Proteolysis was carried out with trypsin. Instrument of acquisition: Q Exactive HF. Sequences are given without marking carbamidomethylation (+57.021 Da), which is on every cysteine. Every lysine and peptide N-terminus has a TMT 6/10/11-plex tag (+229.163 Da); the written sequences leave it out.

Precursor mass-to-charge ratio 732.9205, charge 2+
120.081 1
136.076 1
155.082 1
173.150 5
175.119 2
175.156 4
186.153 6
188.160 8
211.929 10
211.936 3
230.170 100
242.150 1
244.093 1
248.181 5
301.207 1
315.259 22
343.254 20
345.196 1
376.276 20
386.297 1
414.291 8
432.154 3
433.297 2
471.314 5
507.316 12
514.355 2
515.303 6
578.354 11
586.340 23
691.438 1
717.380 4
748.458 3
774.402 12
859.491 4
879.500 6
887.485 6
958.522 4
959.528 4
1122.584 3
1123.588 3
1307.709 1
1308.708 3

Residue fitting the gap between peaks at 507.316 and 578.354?
gap=71.038; residue=alanine (A); residue mass=71.037

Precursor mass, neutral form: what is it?
The calculation (m/z − 1.00728) × 2 returns 1463.826 Da.

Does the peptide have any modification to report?
Modified: yes (deamidation on N4).

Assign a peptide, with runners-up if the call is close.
{"IAGN(deam)MGLAMK": "99%"}

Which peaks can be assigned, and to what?
  230.170 whole tag
  242.150 internal GLA
  244.093 internal AGN(deam)
  315.259 a1
  343.254 b1
  376.276 y1
  386.297 a2
  414.291 b2
  471.314 b3
  507.316 y2
  578.354 y3
  586.340 b4
  691.438 y4
  717.380 b5
  748.458 y5
  774.402 b6
  859.491 a7
  879.500 y6
  887.485 b7
  958.522 b8
  959.528 b8 M+1
  1122.584 y9
  1123.588 y9 M+1